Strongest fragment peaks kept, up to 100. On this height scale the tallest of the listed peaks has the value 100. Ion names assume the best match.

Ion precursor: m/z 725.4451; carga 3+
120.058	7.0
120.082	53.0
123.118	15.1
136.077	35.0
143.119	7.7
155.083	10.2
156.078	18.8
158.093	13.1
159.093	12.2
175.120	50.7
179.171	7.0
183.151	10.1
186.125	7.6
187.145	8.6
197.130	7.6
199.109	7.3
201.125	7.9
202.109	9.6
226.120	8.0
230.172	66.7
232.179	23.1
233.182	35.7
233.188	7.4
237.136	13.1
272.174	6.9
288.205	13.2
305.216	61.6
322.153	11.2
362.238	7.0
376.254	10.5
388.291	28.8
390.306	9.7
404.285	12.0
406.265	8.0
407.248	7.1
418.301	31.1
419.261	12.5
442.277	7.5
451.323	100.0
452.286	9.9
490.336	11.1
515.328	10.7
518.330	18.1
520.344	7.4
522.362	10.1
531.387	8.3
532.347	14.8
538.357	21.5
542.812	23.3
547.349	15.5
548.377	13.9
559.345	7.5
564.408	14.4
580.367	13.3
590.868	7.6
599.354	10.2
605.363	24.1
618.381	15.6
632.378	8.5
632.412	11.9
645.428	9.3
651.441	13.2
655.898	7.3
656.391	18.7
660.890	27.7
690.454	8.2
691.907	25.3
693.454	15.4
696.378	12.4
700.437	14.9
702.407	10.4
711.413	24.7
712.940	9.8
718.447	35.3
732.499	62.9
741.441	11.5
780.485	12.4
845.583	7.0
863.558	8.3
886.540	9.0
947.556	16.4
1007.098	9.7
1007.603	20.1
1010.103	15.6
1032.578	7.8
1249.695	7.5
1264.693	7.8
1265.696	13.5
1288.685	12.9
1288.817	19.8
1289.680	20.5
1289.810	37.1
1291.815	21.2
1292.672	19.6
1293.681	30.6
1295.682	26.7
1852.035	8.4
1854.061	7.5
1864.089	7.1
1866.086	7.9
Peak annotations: 451.323 y(1) +K(+304.21); 580.367 y(2) +E; 693.454 y(3) +L; 863.558 y(5) +AV; 419.261 b(1) +(+304.21)-N; 532.347 b(2) +L; 547.349 b(4)(2+) +K(+304.21)E; 590.868 b(5)(2+) +S; 656.391 b(6)(2+) +M; 691.907 b(7)(2+) +A; 741.441 b(8)(2+) +V; 305.216 tag ion
Candidates: {"(+304.21)-NLK(+304.21)ESMAVLEK(+304.21)": 0.90}
Calculated mass: 2173.2962 Da
Precursor error: +7.9 ppm
Bonds covered: 9 of 10
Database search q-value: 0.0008
From protein: Calcium-binding protein 39 (Cab39, Q06138)
Location: 18-28
Organism: Mus musculus
Precursor neutral mass: 2173.313 Da
Stretches of unproven order: K3-E4

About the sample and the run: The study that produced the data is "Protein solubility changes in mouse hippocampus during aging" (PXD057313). The sample was taken from Mus musculus. Proteins were cut into peptides with trypsin. How were the spectra acquired? On Orbitrap Exploris 480, using HCD.